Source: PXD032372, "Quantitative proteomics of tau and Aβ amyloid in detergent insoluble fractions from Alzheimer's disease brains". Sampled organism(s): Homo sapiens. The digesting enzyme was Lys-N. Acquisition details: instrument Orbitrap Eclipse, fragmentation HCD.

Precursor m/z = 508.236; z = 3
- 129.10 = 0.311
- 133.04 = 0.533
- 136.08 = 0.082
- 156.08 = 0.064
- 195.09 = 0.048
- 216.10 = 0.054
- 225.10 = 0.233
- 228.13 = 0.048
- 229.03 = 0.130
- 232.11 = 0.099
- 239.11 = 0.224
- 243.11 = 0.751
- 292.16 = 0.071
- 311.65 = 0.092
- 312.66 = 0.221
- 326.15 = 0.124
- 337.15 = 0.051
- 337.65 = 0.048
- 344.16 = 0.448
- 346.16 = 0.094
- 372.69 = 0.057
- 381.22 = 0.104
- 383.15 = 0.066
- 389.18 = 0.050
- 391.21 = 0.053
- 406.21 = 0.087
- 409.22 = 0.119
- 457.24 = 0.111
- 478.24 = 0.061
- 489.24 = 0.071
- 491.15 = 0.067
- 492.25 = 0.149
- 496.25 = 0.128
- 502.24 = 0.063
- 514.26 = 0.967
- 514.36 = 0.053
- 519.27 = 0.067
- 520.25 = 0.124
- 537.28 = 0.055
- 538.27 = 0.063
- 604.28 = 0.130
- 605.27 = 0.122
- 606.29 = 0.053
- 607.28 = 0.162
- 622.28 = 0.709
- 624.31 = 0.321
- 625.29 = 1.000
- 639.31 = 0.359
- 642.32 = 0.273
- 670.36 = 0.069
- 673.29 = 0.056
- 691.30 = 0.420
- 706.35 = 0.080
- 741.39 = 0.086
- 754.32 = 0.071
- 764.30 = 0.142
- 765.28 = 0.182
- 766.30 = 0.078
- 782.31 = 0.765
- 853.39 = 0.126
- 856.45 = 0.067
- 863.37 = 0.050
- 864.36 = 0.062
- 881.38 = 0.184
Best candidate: KYNTDC[+57.0215]VQGLTHS
Chance of being right: 0.99
Close rivals: none
Mods: carbamidomethylation on C6; Theoretical neutral mass: 1521.6882 Da; Share of listed intensity explained: 73%; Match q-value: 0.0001; From protein: Sodium/potassium-transporting ATPase subunit alpha-3 (ATP1A3, P13637); Position in protein: 44-56
Peak assignments: {"625.29": "y6-NH3+", "514.26": "y5+", "782.31": "b6+", "243.11": "y2+", "622.28": "b5+", "133.04": "imm C(cam)", "344.16": "y3+", "624.31": "y6-H2O+", "642.32": "y6+", "225.10": "y2-H2O+", "239.11": "internal TH", "312.66": "y6-H2O++", "881.38": "b7+", "765.28": "b6-NH3+", "764.30": "b6-H2O+", "604.28": "b5-H2O+", "496.25": "y5-H2O+", "853.39": "a7+", "326.15": "y3-H2O+", "409.22": "internal GLTH", "457.24": "y4+", "311.65": "b5++", "406.21": "b3+", "741.39": "y7+", "136.08": "imm Y", "292.16": "b2+", "489.24": "b4-H2O+", "491.15": "internal NTDC[+57.0215]", "383.15": "b6-NH3++", "864.36": "b7-NH3+", "216.10": "internal NT", "863.37": "b7-H2O+", "389.18": "b3-NH3+", "228.13": "internal VQ"}